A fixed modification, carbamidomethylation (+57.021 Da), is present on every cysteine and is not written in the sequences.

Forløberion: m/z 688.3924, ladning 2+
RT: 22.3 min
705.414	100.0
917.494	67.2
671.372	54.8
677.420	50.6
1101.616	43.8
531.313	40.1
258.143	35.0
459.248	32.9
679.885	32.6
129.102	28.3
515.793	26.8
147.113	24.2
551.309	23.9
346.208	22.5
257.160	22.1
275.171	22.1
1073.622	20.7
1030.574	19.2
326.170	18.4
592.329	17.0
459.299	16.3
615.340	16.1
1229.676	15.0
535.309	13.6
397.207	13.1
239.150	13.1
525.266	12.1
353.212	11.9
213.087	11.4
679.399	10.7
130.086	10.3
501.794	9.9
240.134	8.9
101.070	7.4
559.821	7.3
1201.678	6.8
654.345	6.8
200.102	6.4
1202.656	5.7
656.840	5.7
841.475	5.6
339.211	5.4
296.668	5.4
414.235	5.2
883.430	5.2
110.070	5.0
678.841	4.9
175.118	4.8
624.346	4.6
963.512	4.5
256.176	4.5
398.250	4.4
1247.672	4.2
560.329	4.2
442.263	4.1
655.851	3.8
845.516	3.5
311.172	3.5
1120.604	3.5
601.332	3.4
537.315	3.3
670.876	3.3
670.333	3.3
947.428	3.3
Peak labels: 147.11 -> y1 +K, 275.17 -> y2 +Q, 346.21 -> y3 +A, 671.37 -> y6 +PDL, 841.48 -> y8 +GI, 1120.60 -> y11 +AAH, 256.18 -> b2 +VR, 398.25 -> b4 +AA, 535.31 -> b5 +H, 592.33 -> b6 +G, 296.67 -> b6^2, 705.41 -> b7 +I, 353.21 -> b7^2, 917.49 -> b9 +PD, 459.25 -> b9^2, 1030.57 -> b10 +L, 515.79 -> b10^2, 1101.62 -> b11 +A, 551.31 -> b11^2, 1229.68 -> b12 +Q, 615.34 -> b12^2, 129.10 -> y1-H2O, 130.09 -> y1-NH3, 257.16 -> y2-H2O, 258.14 -> y2-NH3, 442.26 -> y4-NH3, 654.35 -> y6-NH3, 239.15 -> b2-NH3, 677.42 -> a7, 1073.62 -> a11, 1201.68 -> a12, 679.89 -> precursor-NH3^2, 200.10 -> internal AQ, 213.09 -> internal PD, 326.17 -> internal IPD, 397.21 -> internal PDLA, 525.27 -> internal PDLAQ, 101.07 -> imm Q, 110.07 -> imm H
Putative peptide: VRAAHGIPDLAQK - high, 99%
Formula: C60H102N20O17; Theoretical neutral mass: 1374.7732 Da; Mass error: -2.1 ppm; Explained intensity: 83%; Precursor neutral mass: 1374.770 Da

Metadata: Sample conditions: run type: standard. Fragmentation type: HCD. Sample: chemically synthesised peptides.